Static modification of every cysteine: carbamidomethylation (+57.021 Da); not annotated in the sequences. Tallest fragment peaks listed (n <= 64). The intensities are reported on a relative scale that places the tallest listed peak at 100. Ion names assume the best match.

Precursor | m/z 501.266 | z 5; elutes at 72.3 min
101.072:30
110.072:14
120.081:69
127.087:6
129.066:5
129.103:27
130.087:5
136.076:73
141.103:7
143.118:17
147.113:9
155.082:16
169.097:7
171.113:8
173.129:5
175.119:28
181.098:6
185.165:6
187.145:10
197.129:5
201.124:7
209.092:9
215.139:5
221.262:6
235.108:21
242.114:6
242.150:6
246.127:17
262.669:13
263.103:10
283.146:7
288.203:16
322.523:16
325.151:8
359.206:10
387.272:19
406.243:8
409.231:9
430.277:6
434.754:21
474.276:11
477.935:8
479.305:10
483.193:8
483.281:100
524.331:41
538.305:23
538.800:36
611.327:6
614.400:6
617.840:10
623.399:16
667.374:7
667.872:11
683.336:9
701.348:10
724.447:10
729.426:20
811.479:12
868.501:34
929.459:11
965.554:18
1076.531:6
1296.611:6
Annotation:
483.281,y9++
136.076,immonium Y
120.081,immonium F
524.331,y4+
538.800,y10-NH3++
868.501,y8+
101.072,immonium Q
175.119,y1+
538.305,y10-H2O++
235.108,DF-CO internal
434.754,y8++
387.272,y3+
965.554,y9+
143.118,GI-CO internal
288.203,y2+
623.399,y5+
155.082,PG internal
322.523,y9+++
110.072,immonium H
262.669,y4++
811.479,y7+
929.459,b8+
474.276,y9-H2O++
701.348,b6+
724.447,y6+
263.103,DF internal
187.145,TL-CO internal
683.336,b6-H2O+
171.113,GI internal
406.243,y7++
201.124,TV internal
127.087,PG-CO internal
242.114,PGS internal
1076.531,b9+
1296.611,b11+
242.150,IQ internal
215.139,TL internal
197.129,TL-H2O internal
173.129,TV-CO internal
Suggested sequence: LKDDQTLDFYGIQPGSTVHVLR
P(correct): 0.99
Mods: none
Molecular formula: C112H176N30O35
Theoretical neutral mass: 2501.2914 Da
Share of listed intensity explained: 77%
Bonds covered: 13 of 21
Protein: Ubiquitin-like protein 7 (UBL7, Q96S82)
Location: 70-91
Precursor neutral mass: 2501.294 Da
Order not shown by the fragments: L1-T6, L7-D8, Y10-G11, I12-Q13

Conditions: Taxon: Homo sapiens. Experimental condition: material: bladder tissue; method: LC-MS/MS, Q Exactive HF. The proteins underwent trypsin digestion. Method used for fragmentation: HCD.